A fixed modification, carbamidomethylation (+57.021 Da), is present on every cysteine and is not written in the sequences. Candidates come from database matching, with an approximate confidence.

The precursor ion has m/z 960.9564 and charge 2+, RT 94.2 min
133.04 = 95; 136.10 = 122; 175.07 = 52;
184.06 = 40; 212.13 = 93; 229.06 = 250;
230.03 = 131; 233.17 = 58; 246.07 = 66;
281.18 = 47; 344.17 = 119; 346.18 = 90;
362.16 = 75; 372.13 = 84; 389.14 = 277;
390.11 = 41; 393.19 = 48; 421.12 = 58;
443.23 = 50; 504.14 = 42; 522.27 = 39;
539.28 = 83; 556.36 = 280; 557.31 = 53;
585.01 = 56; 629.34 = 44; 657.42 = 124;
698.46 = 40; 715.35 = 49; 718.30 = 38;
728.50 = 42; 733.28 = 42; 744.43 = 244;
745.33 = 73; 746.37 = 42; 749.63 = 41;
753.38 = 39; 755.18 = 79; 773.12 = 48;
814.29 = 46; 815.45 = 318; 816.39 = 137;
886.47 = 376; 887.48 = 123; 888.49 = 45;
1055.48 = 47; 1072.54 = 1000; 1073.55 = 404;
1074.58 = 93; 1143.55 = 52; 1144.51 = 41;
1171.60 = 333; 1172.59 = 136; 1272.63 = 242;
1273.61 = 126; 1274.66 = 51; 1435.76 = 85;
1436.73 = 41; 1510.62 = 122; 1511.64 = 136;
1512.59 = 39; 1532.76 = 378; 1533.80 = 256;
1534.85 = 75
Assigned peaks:
175.07,y1 +R
346.18,y4 +GGG
556.36,y6 +PI
657.42,y7 +T
744.43,y8 +S
815.45,y9 +A
886.47,y10 +A
1072.54,y11 +W
1171.60,y12 +V
1272.63,y13 +T
1435.76,y14 +Y
718.30,y14(2+)
1532.76,y15 +P
229.06,b2 +NN
389.14,b3 +C
539.28,y6-NH3
1055.48,y11-NH3
212.13,b2-NH3
372.13,b3-NH3
733.28,b6-NH3
136.10,imm Y
390.11,b3 M+1
557.31,y6 M+1
745.33,y8 M+1
816.39,y9 M+1
887.48,y10 M+1
1073.55,y11 M+1
1172.59,y12 M+1
1273.61,y13 M+1
1436.73,y14 M+1
1533.80,y15 M+1
Leading candidate: NNCPYTVWAASTPIGGGR (0.99)
Modified residues: only the fixed ones | Calculated mass: 1919.8948 Da | Error: +1.8 ppm | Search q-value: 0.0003 | Order taken from the database: P13-I14

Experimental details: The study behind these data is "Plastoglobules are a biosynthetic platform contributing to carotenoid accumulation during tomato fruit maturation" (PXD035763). Sample organism: Solanum lycopersicum. Recorded for this sample: strain: Micro-Tom; material: fruit plastoglobules. Cleavage enzyme: trypsin. The instrument was Orbitrap Exploris 480. Fragments were measured at unit resolution, so match them within 0.5 m/z.